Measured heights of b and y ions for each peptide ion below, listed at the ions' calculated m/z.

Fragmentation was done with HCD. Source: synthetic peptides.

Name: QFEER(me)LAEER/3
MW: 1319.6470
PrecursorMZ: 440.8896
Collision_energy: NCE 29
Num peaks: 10
175.119 18 y1
304.162 33 y2
394.225 27 y6++
433.204 23 y3
458.746 66 y7++
504.241 25 y4
523.267 100 y8++
573.775 4 b9++
596.801 31 y9++
617.325 9 y5

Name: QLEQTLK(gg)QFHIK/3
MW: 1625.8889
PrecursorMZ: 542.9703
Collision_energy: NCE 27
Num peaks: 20
147.113 45 y1
242.150 15 b2
260.197 34 y2
336.695 9 y5++
371.193 15 b3
397.256 21 y3
457.764 77 y6++
478.264 5 b7++
514.306 41 y7++
544.324 46 y4
564.830 89 y8++
628.859 56 y9++
672.383 69 y5
693.380 100 y10++
713.383 8 b6
740.899 9 b11++
749.922 28 y11++
914.521 50 y6
1027.605 10 y7
1128.652 10 y8

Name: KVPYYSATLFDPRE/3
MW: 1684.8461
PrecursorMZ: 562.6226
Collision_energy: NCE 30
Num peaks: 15
228.171 4 b2
332.158 3 y5++
401.214 100 y3
455.737 2 b8++
488.287 3 b4
516.241 7 y4
651.350 3 b5
663.310 22 y5
738.382 3 b6
776.394 9 y6
809.419 6 b7
877.441 5 y7
910.467 9 b8
948.479 2 y8
1023.551 3 b9